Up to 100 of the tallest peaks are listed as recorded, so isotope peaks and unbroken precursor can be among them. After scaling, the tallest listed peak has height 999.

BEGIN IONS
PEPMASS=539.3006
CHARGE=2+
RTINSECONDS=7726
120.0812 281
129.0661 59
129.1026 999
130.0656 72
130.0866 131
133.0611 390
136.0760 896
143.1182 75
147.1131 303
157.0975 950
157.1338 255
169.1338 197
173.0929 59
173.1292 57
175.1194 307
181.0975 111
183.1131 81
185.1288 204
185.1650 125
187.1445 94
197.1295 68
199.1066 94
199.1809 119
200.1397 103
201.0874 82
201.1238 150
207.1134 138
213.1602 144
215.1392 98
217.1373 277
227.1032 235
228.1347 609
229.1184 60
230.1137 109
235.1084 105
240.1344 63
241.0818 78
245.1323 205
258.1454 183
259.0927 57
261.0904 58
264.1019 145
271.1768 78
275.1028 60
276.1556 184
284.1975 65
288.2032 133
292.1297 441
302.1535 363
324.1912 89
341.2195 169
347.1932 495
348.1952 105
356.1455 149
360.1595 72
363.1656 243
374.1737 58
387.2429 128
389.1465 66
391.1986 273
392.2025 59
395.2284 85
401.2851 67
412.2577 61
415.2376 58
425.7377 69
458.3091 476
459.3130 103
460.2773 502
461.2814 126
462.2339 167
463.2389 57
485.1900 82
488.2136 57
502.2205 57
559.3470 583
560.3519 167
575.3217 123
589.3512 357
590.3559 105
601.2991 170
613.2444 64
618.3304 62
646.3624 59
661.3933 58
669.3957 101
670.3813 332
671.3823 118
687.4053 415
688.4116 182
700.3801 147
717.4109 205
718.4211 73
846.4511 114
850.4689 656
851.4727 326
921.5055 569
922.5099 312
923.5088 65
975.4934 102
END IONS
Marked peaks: 147.1131 y1, 276.1556 y2, 347.1932 y3, 460.2773 y4, 559.3470 y5, 687.4053 y6, 850.4689 y7, 425.7377 y7^2, 921.5055 y8, 157.0975 b1, 228.1347 b2, 391.1986 b3, 618.3304 b5, 130.0866 y1-17, 258.1454 y2-18, 669.3957 y6-18, 670.3813 y6-17, 601.2991 b5-17, 129.1026 a1, 200.1397 a2, 157.1338 LA-28 internal, 173.0929 AE-28 internal, 185.1288 LA internal, 185.1650 VL-28 internal, 201.0874 AE internal, 207.1134 AY-28 internal, 213.1602 VL internal, 235.1084 AY internal, 284.1975 VLA internal, 292.1297 YQ internal, 341.2195 QVL internal, 363.1656 AYQ internal, 412.2577 QVLA internal, 462.2339 AYQV internal, 136.0760 immonium Y, 348.1952 y3 isotope, 392.2025 b3 isotope, 461.2814 y4 isotope, 463.2389 AYQV internal isotope, 560.3519 y5 isotope, 671.3823 y6-17 isotope, 688.4116 y6 isotope, 851.4727 y7 isotope, 922.5099 y8 isotope, 923.5088 y8 2nd isotope
Suggested sequence: (carb)-LAYQVLAEK
ID confidence: high
Theoretical neutral mass: 1076.5866 Da | Intensity explained: 63% | Protein match: Condensin complex subunit 3 (NCAPG, Q9BPX3)

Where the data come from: The sample analysed here came from Homo sapiens. Sample details: run type: fraction series; strain: HEK293; material: cells; dose: 250 µg peptide; fraction: 02. The protease here was trypsin. Fragmentation technique: HCD.